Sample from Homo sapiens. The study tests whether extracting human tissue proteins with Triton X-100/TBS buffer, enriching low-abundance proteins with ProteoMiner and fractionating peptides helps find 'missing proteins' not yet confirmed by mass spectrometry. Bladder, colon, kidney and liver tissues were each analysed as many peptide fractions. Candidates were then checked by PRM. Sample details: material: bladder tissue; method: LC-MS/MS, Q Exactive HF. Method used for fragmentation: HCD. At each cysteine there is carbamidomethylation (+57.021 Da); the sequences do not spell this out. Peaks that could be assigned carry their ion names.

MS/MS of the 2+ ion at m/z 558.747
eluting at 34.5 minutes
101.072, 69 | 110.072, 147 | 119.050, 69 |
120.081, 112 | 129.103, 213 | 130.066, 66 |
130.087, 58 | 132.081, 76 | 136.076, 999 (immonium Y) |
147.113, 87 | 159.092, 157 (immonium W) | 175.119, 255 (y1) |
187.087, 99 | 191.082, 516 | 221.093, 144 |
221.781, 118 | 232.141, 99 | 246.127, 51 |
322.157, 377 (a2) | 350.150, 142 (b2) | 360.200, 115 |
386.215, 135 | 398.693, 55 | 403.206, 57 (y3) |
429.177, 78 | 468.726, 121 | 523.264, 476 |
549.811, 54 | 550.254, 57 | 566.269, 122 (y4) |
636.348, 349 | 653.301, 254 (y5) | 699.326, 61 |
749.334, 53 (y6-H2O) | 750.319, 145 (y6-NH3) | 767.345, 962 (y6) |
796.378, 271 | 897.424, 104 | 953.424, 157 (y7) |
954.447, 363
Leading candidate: YWNSYNNR (firm, 99%)
Chemical formula: C50H65N15O15
Explained intensity: 47%
Bonds covered: 6 of 7
Source protein: Protein NDRG2 (NDRG2, Q9UN36)
Position in protein: 233-240
Order taken from the database: none